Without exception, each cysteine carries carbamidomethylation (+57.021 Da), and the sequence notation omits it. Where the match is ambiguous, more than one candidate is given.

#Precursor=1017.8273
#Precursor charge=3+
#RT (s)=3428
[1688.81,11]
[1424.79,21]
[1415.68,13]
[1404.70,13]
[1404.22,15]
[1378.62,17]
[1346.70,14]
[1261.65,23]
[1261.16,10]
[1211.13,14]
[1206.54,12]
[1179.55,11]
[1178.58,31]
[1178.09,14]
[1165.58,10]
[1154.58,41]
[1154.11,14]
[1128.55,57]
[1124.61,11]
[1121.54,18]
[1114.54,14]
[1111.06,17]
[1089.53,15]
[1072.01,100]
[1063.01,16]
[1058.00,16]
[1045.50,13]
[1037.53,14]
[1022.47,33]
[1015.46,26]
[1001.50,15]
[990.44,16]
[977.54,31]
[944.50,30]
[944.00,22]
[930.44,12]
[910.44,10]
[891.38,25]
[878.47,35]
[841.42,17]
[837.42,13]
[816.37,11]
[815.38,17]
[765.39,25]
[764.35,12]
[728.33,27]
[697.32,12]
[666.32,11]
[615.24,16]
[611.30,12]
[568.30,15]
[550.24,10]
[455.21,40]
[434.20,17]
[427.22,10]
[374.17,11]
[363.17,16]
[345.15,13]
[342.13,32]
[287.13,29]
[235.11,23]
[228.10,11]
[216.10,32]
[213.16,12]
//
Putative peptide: IPEDICLSYDTAPPREDAVLVFSQASSA, high, 90%
Elemental formula: C133H207N33O47S | Calculated mass: 3050.4543 Da | Explained intensity: 46% | Bond coverage: 11 of 27 | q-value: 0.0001 | Species: Frankia alni | Measured neutral mass: 3050.460 Da | Order taken from the database: I1-D4, S8-D10, T11-A12, P13-A18, S23-A28
Peak assignments:
- SQA internal, 287.13
- PED internal, 342.13
- FSQ-H2O internal, 345.15
- FSQ internal, 363.17
- SQAS internal, 374.17
- a4, 427.22
- FSQA internal, 434.20
- b4, 455.21
- y6, 550.24
- b5, 568.30
- PEDIC internal, 615.24
- PPREDA internal, 666.32
- y7, 697.32
- b6, 728.33
- y16^2, 837.42
- b7, 841.42
- b8-H2O, 910.44
- b18^2, 1022.47
- b19-H2O^2, 1063.01
- b19^2, 1072.01
- b20^2, 1128.55
- b21^2, 1178.09
- b21^2 isotope, 1178.58
- b10, 1206.54
- b12, 1378.62

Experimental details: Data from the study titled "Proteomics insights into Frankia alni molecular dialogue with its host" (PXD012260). The biological source of the sample is Frankia alni ACN14a. The sample: strain: ACN14a. Peptides were produced with trypsin as the protease. Instrument used: Q Exactive.